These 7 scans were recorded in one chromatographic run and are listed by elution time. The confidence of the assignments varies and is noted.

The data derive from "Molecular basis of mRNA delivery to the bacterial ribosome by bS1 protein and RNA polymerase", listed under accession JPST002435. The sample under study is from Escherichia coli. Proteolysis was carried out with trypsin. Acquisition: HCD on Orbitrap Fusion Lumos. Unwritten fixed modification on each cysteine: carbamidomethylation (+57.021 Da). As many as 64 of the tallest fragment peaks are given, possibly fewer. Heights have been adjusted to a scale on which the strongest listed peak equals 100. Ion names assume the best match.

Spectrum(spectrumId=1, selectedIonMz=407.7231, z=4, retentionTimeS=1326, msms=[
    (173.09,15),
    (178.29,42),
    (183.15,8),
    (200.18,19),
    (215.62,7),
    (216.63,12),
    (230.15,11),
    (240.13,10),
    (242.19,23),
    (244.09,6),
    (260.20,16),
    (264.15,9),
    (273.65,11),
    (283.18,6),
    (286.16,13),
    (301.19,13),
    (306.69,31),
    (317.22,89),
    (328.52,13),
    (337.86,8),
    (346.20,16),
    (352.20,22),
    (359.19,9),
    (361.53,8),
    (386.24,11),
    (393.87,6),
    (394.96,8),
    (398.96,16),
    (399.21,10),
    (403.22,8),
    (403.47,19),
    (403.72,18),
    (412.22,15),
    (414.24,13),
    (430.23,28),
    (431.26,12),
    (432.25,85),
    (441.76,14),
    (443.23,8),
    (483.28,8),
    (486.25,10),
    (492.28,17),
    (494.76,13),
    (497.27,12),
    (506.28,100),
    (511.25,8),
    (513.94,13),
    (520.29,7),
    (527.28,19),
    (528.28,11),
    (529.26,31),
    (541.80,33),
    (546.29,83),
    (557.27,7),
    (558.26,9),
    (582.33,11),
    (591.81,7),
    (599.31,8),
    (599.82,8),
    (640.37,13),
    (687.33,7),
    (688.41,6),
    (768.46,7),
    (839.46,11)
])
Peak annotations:
506.28: b9 2+
317.22: y3
432.25: y4
546.29: y5
541.80: b10 2+
529.26: y5-NH3
430.23: b4
242.19: y2-H2O
403.47: parent-NH3 4+
527.28: b5
403.72: parent-NH3 4+ 13C
260.20: y2
173.09: b2
412.22: b4-H2O
441.76: b8 2+
640.37: b6
301.19: b3
494.76: y9 2+
414.24: y4-H2O
216.63: y4 2+
497.27: b9-H2O 2+
582.33: int. PIKNE
273.65: y5 2+
230.15: int. TK
486.25: y9-NH3 2+
264.15: b5 2+
359.19: int. TKE
361.53: b10 3+
443.23: int. KNEA
403.22: parent-H2O 4+
599.82: y11 2+
337.86: b9 3+
215.62: b4 2+
768.46: b7
244.09: int. NE
283.18: b3-H2O
Sequence: ATKEPIKNEANN[+0.9840]GLK 95%
Formula: C69H118N20O25; Intensity explained: 69%; Backbone bonds with an ion: 12 of 14; Taxon: Escherichia coli

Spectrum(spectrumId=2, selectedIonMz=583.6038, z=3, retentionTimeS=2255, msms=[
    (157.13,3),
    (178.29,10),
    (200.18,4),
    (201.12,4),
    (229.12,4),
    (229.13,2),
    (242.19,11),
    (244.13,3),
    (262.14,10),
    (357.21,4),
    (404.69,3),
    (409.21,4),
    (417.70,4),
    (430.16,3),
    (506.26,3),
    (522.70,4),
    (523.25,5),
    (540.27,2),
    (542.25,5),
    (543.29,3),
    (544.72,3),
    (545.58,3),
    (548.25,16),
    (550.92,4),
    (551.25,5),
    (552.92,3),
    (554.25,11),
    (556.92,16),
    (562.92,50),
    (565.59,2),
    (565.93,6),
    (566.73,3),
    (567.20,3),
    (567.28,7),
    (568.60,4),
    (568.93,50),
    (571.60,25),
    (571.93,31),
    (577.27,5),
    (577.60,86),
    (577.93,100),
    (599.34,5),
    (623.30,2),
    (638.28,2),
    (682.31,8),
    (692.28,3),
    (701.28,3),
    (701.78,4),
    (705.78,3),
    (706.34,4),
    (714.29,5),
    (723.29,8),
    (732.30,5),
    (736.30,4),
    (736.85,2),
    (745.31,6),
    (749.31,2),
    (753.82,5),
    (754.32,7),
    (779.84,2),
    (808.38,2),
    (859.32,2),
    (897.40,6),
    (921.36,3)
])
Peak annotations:
577.93: parent-H2O 3+ 13C
577.60: parent-H2O 3+
242.19: b2
262.14: y2
682.31: y6
754.32: y13 2+
567.28: y5
897.40: y8
745.31: y13-H2O 2+
706.34: b6-H2O
409.21: y3
417.70: b7-H2O 2+
201.12: int. DL-CO
229.12: int. DL
357.21: b3
244.13: y2-H2O
623.30: b5
Sequence: LKDLETQSQDGTFDK with an aluminium ion in place of three protons (+23.958 Da) (unlocalised) 90%
Taxon: Escherichia coli

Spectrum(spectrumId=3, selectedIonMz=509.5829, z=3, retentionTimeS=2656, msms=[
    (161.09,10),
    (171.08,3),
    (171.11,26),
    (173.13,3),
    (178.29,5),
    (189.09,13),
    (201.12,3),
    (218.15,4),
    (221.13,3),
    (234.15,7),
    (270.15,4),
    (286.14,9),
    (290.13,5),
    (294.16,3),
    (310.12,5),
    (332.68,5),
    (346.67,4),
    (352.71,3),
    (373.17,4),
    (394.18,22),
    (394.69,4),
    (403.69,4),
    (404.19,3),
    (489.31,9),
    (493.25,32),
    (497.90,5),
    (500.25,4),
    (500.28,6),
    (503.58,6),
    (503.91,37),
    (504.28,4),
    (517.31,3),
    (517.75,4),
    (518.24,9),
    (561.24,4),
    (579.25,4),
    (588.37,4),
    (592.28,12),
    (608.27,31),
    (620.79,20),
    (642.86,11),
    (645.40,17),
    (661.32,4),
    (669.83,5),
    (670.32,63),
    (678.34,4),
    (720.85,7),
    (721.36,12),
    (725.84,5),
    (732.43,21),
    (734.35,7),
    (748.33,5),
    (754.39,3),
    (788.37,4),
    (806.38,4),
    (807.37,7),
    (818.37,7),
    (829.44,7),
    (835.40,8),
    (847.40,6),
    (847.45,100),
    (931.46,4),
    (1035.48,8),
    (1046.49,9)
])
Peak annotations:
503.91: parent-NH3 3+
493.25: y4
608.27: y5
394.18: y3
189.09: b2
721.36: y6
161.09: a2
835.40: y7
818.37: y7-NH3
234.15: y2
503.58: parent-H2O 3+
290.13: b6 2+
669.83: y12 2+
403.69: b8 2+
661.32: y12-NH3 2+
806.38: b8
394.69: b8-H2O 2+
931.46: y8-NH3
579.25: b6
270.15: b3-H2O
561.24: b6-H2O
346.67: b7 2+
788.37: b8-H2O
517.75: b10 2+
171.08: b2-H2O
294.16: int. VGH
Sequence: STVGHD[-18.0106]LNLDVCSK 75%

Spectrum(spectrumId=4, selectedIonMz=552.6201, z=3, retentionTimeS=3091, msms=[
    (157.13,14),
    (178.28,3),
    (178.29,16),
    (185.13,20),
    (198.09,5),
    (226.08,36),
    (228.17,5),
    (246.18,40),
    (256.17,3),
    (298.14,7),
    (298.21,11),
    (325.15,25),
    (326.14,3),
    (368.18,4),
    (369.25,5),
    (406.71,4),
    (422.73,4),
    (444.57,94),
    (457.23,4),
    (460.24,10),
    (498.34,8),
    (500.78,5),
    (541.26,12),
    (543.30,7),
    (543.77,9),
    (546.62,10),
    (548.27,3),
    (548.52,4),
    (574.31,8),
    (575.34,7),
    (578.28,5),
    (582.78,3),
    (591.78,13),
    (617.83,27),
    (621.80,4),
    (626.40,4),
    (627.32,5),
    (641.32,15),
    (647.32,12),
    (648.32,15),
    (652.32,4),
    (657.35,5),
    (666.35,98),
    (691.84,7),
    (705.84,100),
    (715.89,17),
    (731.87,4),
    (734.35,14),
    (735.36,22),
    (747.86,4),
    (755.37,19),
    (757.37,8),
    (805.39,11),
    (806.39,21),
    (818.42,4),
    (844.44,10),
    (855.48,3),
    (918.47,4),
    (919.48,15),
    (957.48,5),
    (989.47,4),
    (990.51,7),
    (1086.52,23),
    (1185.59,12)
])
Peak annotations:
705.84: b13 2+
666.35: y12 2+
444.57: y12 3+
246.18: y2
226.08: b2
617.83: y11 2+
325.15: b3
755.37: b14 2+
715.89: y13 2+
641.32: b12 2+
591.78: b11 2+
541.26: b10 2+
546.62: parent-H2O 3+
844.44: y8
574.31: y10 2+
575.34: y5
198.09: a2
500.78: y9 2+
657.35: y12-H2O 2+
228.17: y2-H2O
422.73: y8 2+
406.71: b7 2+
582.78: b11-H2O 2+
Sequence: QD[-18.0106]VPSFRPGDTVEVK 90%
Formula: C73H114N20O24; Intensity explained: 62%; Backbone bonds with an ion: 11 of 14; Taxon: Escherichia coli

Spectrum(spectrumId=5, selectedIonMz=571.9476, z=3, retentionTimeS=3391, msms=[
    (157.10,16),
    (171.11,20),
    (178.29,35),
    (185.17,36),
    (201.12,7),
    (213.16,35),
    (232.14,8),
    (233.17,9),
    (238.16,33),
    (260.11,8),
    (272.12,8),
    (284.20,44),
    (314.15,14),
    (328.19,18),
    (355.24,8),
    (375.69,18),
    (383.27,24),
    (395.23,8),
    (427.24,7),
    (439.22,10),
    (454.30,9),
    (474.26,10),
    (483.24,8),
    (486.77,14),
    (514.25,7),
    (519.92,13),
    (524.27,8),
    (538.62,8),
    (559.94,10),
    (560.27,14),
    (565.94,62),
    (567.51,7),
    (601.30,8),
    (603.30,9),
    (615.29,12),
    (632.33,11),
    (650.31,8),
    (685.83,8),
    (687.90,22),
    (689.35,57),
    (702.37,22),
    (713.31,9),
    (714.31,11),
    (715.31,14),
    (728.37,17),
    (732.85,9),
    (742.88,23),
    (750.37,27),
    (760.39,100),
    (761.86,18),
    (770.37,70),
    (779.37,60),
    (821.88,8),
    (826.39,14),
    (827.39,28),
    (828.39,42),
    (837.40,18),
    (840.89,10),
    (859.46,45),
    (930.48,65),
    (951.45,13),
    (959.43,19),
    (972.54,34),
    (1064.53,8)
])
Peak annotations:
770.37: y13-H2O 2+
565.94: parent-H2O 3+
779.37: y13 2+
750.37: y6
375.69: y6 2+
837.40: y7
157.10: b2
519.92: y13 3+
951.45: y8
439.22: b8 2+
524.27: y4
601.30: y10 2+
650.31: b6
1064.53: y9
395.23: y3
685.83: y11-NH3 2+
Sequence: GVST[-18.0106]WHLNSPEEFTK 45%; GVS[-18.0106]TWHLNSPEEFTK 45%
The fragments leave the site open.
Taxon: Escherichia coli

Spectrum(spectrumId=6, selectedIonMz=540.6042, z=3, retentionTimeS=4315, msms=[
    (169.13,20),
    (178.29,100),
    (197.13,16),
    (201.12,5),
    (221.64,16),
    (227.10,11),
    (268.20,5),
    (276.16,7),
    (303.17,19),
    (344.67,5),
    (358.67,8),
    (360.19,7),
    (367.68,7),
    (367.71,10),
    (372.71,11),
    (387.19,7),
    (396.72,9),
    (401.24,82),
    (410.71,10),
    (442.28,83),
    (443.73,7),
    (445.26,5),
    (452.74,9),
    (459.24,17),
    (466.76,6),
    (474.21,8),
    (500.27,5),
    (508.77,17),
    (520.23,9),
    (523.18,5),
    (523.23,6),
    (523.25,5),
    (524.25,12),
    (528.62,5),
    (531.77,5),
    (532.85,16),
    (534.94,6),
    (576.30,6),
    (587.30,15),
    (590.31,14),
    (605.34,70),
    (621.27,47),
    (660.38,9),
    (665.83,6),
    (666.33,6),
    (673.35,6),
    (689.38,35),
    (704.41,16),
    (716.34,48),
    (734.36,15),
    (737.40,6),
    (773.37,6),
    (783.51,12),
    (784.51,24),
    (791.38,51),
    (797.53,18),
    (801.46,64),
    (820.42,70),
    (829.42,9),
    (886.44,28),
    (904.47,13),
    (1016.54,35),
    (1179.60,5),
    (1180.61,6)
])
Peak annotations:
791.38: y7
716.34: b5
621.27: y5
886.44: b7
587.30: b4
734.36: y6
904.47: y8
520.23: y4
829.42: b6
452.74: y8 2+
474.21: b3
358.67: b5 2+
443.73: b7 2+
276.16: y2
367.68: y6 2+
387.19: y3-H2O
773.37: y7-H2O
666.33: y11-H2O 2+ 13C
665.83: y11-H2O 2+
500.27: b8 2+
Sequence: DRW[+15.9949]LELGLTDEEK 70%

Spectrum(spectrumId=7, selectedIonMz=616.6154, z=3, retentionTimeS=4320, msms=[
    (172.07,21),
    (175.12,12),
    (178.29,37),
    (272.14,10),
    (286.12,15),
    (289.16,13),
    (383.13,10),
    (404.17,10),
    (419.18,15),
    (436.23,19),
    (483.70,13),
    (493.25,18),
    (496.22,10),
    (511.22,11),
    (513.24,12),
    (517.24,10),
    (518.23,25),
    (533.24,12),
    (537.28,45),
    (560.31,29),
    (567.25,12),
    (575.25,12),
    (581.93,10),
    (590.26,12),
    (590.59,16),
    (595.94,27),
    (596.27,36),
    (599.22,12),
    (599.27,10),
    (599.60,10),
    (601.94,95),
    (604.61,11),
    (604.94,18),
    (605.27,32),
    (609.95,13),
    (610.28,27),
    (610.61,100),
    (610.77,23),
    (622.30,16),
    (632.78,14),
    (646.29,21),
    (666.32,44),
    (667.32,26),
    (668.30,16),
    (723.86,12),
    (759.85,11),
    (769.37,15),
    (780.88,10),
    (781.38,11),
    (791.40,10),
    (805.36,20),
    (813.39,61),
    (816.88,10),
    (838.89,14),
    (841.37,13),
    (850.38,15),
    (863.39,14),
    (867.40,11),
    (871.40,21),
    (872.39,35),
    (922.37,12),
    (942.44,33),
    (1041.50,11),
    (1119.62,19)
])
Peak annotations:
610.61: parent-H2O 3+
813.39: y6
537.28: y4
666.32: y5
172.07: b2
436.23: y3
668.30: y11 2+
286.12: b3
838.89: y14 2+
632.78: y10 2+
483.70: y7 2+
289.16: y2
513.24: b5
175.12: y1
533.24: y8 2+
567.25: b6-NH3
867.40: y15 2+
272.14: y2-NH3
383.13: b4-NH3
496.22: b5-NH3
Sequence: NGNNLAAQVEFETFNR with an aluminium ion in place of three protons (+23.958 Da) (unlocalised) 90%
Taxon: Escherichia coli